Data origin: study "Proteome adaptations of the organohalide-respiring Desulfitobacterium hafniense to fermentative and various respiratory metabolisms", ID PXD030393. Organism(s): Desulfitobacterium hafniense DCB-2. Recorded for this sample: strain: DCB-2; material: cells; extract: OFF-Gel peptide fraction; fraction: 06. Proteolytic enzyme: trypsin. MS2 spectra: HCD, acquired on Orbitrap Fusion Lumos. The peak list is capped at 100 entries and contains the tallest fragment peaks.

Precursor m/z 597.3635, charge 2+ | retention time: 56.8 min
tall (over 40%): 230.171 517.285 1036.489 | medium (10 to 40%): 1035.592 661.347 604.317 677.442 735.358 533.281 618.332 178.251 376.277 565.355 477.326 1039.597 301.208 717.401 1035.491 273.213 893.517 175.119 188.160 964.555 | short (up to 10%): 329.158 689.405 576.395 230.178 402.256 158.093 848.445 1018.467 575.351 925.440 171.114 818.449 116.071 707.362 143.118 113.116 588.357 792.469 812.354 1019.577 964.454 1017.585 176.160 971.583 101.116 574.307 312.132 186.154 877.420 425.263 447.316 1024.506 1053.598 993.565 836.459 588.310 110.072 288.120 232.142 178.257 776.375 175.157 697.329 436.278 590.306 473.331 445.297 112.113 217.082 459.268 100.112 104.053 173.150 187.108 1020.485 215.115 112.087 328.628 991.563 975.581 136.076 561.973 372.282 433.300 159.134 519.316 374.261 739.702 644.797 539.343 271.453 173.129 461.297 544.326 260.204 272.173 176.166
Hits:
* (tmt)-ATDTVTK(tmt) (confidence 99%)
Modifications: a TMT 6/10/11-plex tag on the N-terminus and a TMT 6/10/11-plex tag on K7
Formula: C46[13C]8H94N10[15N]2O17
Calculated monoisotopic mass: 1192.7069 Da
Cleavages seen: 6 of 6
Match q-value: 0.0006
From protein: DNA-directed RNA polymerase subunit beta' (rpoC, Q250N9)
Protein positions: 670-676
Species: Desulfitobacterium hafniense
Order taken from the database: none
Ion assignments:
| m/z | ion |
|---|---|
| 376.277 | y1+ |
| 477.326 | y2+ |
| 576.395 | y3+ |
| 677.442 | y4+ |
| 792.469 | y5+ |
| 893.517 | y6+ |
| 301.208 | b1+ |
| 402.256 | b2+ |
| 517.285 | b3+ |
| 618.332 | b4+ |
| 717.401 | b5+ |
| 818.449 | b6+ |
| 273.213 | a1+ |
| 374.261 | a2+ |
| 689.405 | a5+ |
| 588.357 | parent-H2O++ |
| 230.171 | tag ion |